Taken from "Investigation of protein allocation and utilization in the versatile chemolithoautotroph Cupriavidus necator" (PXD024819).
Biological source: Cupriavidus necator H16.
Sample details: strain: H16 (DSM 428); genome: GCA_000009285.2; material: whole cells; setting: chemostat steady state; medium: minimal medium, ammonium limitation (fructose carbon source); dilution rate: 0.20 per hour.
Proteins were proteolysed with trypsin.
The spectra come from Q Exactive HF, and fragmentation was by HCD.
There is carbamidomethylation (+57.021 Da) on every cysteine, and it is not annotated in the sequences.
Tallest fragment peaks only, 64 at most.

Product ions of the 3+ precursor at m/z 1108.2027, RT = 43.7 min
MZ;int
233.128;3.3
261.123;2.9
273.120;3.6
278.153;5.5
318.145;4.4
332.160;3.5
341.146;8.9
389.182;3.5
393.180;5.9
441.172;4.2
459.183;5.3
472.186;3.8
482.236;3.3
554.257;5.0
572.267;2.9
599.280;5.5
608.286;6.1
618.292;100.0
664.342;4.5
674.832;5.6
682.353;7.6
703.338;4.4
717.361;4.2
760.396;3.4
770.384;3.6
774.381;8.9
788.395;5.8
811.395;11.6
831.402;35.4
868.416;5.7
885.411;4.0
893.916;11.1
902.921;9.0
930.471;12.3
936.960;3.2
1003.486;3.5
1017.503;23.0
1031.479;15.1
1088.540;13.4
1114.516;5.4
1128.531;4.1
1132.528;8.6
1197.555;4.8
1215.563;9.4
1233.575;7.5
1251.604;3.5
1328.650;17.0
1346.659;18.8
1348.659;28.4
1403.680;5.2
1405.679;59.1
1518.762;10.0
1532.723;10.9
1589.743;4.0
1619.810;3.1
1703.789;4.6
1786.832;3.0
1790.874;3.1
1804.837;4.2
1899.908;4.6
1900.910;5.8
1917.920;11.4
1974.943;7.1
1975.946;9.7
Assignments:
* 278.15 = y2 +MK
* 393.18 = y3 +D
* 261.12 = y4(2+) +Q
* 618.29 = y5 +P
* 717.36 = y6 +V
* 774.38 = y7 +G
* 831.40 = y8 +G
* 930.47 = y9 +V
* 1017.50 = y10 +S
* 1088.54 = y11 +A
* 1251.60 = y12 +Y
* 1348.66 = y13 +P
* 674.83 = y13(2+)
* 1405.68 = y14 +G
* 703.34 = y14(2+)
* 1518.76 = y15 +I
* 1619.81 = y16 +T
* 1790.87 = y18 +GN
* 482.24 = b5
* 682.35 = b7 +TV
* 811.40 = b8 +E
* 868.42 = b9 +G
* 1031.48 = b10 +Y
* 1132.53 = b11 +T
* 1233.58 = b12 +T
* 1346.66 = b13 +I
* 1403.68 = b14 +G
* 1532.72 = b15 +E
* 1589.74 = b16 +G
* 1703.79 = b17 +N
* 1804.84 = b18 +T
* 902.92 = b18(2+)
* 1917.92 = b19 +I
* 1974.94 = b20 +G
* 664.34 = b7-H2O
* 1114.52 = b11-H2O
* 1215.56 = b12-H2O
* 608.29 = b12-H2O(2+)
* 1328.65 = b13-H2O
* 1786.83 = b18-H2O
* 893.92 = b18-H2O(2+)
* 1899.91 = b19-H2O
* 1003.49 = a10
* 273.12 = GNT internal
* 318.15 = GPY internal
* 332.16 = PYA internal
* 341.15 = PQD internal
* 389.18 = GPYA internal
* 472.19 = PQDM internal
* 1900.91 = b19-H2O isotope
* 1975.95 = b20 isotope
Likeliest peptide: VGSHTTVEGYTTIGEGNTIGPYASVGGVPQDMK [almost certain]
Mods: none
Molecular formula: C143H224N38O51S
Error: +1.2 ppm
Cleavages seen: 26 of 32
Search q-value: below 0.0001
Taxon: Cupriavidus necator
Residues the ladder does not order: V1-T5, T6-V7, M32-K33